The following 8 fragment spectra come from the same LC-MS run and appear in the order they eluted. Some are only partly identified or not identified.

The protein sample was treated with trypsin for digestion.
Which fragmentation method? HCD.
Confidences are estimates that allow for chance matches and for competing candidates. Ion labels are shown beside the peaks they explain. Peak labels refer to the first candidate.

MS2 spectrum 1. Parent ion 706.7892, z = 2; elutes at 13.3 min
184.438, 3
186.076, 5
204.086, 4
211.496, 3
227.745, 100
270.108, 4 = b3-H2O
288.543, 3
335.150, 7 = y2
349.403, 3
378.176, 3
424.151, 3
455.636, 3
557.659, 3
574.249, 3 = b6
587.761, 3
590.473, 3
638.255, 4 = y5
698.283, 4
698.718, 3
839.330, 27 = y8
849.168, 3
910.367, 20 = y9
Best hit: ASESQAGGSSSEC[Carbamidomethyl]R, probability 90%
Precursor error: +0.3 ppm

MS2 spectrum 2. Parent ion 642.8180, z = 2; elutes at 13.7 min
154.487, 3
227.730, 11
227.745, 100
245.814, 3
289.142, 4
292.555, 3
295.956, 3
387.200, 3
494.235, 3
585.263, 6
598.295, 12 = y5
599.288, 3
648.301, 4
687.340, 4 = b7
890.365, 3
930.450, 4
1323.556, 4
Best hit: DSQAALTSHQAR, probability 60%

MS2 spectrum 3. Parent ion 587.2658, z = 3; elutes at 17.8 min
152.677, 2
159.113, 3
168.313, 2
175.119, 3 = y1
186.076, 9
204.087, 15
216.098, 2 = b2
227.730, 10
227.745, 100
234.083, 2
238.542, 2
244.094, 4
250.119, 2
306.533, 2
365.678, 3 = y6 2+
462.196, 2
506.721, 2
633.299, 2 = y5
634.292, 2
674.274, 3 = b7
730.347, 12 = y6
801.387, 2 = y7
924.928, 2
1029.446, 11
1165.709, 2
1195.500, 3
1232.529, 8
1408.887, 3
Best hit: NTENGSAPSTAPTDQNR, probability 90%
Precursor error: -0.7 ppm

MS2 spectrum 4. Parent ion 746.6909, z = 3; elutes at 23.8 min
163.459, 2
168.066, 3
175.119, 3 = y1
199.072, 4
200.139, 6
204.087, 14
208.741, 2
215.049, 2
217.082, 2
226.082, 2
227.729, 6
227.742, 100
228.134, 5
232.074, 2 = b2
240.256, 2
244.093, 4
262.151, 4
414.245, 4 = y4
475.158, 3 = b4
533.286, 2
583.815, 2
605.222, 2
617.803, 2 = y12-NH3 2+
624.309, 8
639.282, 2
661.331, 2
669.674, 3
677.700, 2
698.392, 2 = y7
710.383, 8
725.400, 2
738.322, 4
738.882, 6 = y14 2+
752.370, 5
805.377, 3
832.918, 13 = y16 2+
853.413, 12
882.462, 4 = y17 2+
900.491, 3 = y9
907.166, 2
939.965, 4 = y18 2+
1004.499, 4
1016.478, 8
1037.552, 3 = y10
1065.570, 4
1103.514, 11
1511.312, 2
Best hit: AC[Carbamidomethyl]QDVSTPQDVHTTQGVPAAR, probability 99%
Precursor error: +0.6 ppm

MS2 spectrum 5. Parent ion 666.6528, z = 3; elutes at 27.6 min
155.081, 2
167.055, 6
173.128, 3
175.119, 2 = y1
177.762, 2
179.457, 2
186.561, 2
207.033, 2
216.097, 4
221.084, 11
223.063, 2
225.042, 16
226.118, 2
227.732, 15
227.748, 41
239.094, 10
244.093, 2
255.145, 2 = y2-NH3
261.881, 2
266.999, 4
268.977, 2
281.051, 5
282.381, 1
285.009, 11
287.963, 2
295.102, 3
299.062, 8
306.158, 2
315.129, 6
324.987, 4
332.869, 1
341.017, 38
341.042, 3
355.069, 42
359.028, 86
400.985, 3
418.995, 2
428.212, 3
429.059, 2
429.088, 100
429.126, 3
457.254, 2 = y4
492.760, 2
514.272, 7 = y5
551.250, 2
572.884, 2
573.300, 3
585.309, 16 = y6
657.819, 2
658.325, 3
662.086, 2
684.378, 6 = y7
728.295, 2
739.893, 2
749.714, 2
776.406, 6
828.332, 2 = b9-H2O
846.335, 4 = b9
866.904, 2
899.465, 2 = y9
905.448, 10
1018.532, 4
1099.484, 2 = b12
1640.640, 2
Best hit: SWGSGGGQEPGVSQVAGGQPR, probability 90%
Precursor error: +0.7 ppm

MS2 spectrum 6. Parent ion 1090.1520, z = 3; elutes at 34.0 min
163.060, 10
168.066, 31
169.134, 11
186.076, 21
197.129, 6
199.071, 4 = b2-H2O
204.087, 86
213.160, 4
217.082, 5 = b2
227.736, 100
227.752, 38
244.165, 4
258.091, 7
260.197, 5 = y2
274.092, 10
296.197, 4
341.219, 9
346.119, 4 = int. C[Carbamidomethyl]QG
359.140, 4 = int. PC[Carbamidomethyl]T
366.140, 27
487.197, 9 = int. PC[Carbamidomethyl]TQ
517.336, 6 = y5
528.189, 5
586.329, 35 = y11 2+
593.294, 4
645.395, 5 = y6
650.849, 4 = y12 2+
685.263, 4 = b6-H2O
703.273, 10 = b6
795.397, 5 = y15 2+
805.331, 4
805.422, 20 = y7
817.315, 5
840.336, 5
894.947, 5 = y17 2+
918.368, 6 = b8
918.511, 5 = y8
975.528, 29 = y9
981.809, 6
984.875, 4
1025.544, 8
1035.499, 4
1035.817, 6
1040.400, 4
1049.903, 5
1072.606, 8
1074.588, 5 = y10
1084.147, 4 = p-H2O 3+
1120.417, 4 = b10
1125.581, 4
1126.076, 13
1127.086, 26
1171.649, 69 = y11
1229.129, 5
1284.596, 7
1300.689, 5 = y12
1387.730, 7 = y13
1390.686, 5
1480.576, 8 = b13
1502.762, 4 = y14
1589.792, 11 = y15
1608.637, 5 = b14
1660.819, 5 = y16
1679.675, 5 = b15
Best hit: ESPC[Carbamidomethyl]TQSQDSC[Carbamidomethyl]SLQASDSEPVGLC[Carbamidomethyl]QGSLIK, probability 99%
Precursor error: +0.4 ppm

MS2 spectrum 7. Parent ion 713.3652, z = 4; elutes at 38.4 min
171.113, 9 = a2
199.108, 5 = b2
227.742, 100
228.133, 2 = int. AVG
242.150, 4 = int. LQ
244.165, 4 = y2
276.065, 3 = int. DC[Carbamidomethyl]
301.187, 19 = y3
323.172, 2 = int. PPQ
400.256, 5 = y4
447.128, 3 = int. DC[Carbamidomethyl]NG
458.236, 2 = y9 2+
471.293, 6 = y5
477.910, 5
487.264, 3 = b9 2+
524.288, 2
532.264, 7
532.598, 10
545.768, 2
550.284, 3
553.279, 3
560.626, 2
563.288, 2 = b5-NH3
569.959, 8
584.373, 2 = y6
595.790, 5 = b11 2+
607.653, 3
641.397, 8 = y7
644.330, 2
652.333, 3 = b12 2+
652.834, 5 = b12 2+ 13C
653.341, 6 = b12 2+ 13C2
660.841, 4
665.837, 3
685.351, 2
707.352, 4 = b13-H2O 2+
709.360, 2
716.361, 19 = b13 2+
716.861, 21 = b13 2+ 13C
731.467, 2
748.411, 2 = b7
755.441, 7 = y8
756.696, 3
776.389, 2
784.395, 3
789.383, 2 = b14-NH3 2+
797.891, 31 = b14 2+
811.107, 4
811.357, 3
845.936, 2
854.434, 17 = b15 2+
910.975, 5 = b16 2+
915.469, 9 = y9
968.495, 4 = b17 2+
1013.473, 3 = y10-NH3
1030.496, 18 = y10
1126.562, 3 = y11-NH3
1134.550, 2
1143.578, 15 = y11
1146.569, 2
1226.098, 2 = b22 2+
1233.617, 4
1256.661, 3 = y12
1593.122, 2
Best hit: TPPQRPAPQGC[Carbamidomethyl]LQYILDC[Carbamidomethyl]NGIAVGPK, probability 99%
Precursor error: +0.0 ppm

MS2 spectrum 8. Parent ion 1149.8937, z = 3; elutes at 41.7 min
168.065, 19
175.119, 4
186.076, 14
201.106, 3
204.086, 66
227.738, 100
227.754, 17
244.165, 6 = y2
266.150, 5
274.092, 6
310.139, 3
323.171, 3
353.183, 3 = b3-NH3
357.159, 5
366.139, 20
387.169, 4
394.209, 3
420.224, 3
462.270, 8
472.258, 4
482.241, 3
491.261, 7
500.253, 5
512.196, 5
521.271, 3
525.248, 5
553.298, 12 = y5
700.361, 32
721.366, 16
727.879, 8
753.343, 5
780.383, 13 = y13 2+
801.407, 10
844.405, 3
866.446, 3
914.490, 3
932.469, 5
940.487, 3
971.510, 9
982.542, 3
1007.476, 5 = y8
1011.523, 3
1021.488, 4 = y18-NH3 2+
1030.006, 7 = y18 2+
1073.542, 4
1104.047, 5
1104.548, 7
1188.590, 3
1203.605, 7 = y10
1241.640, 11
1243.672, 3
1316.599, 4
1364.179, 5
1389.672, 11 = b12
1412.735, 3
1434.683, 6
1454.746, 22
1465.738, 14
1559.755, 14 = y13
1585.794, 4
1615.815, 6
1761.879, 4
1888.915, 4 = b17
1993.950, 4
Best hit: QQLQSTFEGQEIPMTGIPMQPVYQYPPDPK, probability 60%
Probable co-eluting peptide: GAMPPAPVPPGTPAPPGPAAMMPDGTLGLTPPTTER (3+), giving 175.119 = y1; 357.159 = b4; 525.248 = b6; 700.361 = y6; 721.366 = b8; 801.407 = y7; 914.490 = y8; 971.510 = y9; 1073.542 = b12; 1241.640 = b14; 1454.746 = y14; 1585.794 = y15